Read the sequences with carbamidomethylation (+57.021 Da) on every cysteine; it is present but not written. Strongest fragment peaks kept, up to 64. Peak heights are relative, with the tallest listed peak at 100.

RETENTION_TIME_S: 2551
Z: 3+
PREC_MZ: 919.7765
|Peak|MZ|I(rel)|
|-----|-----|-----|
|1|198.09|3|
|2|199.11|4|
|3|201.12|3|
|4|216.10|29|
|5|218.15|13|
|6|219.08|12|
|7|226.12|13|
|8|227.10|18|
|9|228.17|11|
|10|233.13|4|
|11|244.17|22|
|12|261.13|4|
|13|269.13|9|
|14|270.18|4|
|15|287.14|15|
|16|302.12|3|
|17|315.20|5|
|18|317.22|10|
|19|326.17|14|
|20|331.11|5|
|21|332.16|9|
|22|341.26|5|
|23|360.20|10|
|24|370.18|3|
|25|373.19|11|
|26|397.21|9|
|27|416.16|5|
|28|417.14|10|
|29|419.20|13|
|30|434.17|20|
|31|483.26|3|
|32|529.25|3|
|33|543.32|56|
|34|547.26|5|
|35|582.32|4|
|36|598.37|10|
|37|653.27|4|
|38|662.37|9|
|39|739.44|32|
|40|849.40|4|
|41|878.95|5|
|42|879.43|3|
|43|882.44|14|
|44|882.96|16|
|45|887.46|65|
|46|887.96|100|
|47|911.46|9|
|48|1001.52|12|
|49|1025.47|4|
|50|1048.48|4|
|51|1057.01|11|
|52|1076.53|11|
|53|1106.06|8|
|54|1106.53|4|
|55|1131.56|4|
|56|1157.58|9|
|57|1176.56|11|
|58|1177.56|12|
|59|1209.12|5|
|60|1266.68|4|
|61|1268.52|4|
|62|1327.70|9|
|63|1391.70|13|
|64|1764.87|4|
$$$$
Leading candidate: NTAM[+15.9949]LVCSTPQFPHGVM[+15.9949]DPVPEVAK - 99%
Mods: oxidation on M4 and oxidation on M17 | Molecular formula: C119H189N31O38S3 | Share of listed intensity explained: 42% | Bond coverage: 11 of 24 | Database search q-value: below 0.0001 | Organism: Mus musculus | Precursor neutral mass: 2756.308 Da
Annotated peaks: b2-18 198.09, y2-17 201.12, b2 216.10, y2 218.15, b3-18 269.13, b3 287.14, y3 317.22, int(VPE) 326.17, int(AM[+15.9949]L) 332.16, int(M[+15.9949]LV) 360.20, int(LVC) 373.19, int(PEVA) 397.21, b4-18 416.16, b4-17 417.14, b4 434.17, b5-64 483.26, b5-18 529.25, y5 543.32, b5 547.26, b6-64 582.32, int(PHGVM[+15.9949]D) 653.27, y7 739.44, y16^2+ 882.44, y11 1157.58, y13-64 1327.70, y13 1391.70

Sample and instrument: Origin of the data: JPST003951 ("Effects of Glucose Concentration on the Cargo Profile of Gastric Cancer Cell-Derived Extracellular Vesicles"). Material from Mus musculus was analysed. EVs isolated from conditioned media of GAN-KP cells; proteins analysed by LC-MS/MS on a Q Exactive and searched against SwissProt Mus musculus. The digest was prepared with trypsin. Spectra from Q Exactive.